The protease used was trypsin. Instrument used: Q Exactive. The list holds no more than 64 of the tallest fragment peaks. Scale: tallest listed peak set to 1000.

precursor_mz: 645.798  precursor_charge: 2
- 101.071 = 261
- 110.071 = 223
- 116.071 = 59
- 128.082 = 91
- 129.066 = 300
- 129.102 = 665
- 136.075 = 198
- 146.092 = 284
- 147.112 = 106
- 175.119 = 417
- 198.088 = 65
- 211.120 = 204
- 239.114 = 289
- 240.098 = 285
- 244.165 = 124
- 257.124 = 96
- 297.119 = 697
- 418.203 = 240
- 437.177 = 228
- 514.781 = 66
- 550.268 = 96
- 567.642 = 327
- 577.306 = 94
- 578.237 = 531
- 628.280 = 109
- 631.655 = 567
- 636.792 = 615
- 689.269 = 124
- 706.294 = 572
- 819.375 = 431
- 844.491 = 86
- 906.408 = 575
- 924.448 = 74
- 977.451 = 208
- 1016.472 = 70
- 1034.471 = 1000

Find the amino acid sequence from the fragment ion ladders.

Precursor (2+) at m/z 645.798: neutral mass 1289.581 Da.

y ladder (C-terminus first), start = water + proton (19.018):
y1 175.119: +156.101 = R
y ion 418.203: +243.084 = a mass that would fit D + Q, or E + N, or G + W
y ion 578.237: +160.034 = C(+57.02)
y ion 706.294: +128.057 = Q
y ion 819.375: +113.081 = L/I
y ion 906.408: +87.033 = S
y ion 977.451: +71.043 = A
y ion 1034.471: +57.020 = G
From the end of the y ladder to the whole peptide (MH+): 256.12 = possibly Q + Q

Result: [256.12]GASLQC(cam)[243.084]R, incomplete where a mass is shown. Each L may be isoleucine.

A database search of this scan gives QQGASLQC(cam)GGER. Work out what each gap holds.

The gap of 256.12 is QQ, calculated 256.117.
The gap of 243.084 is GGE, calculated 243.086.
The peptide's calculated mass is 1289.578 Da.

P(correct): 99%
Labelled peaks: a_1 (101.071), int. GA (129.066), y_1 (175.119), b_2-H2O (239.114), b_2-NH3 (240.098), b_2 (257.124), b_3-NH3 (297.119), y_4 (418.203), y_5 (578.237), prec-H2O^2 (636.792), y_6-NH3 (689.269), y_6 (706.294), y_7 (819.375), y_8 (906.408), y_9 (977.451), y_10 (1034.471)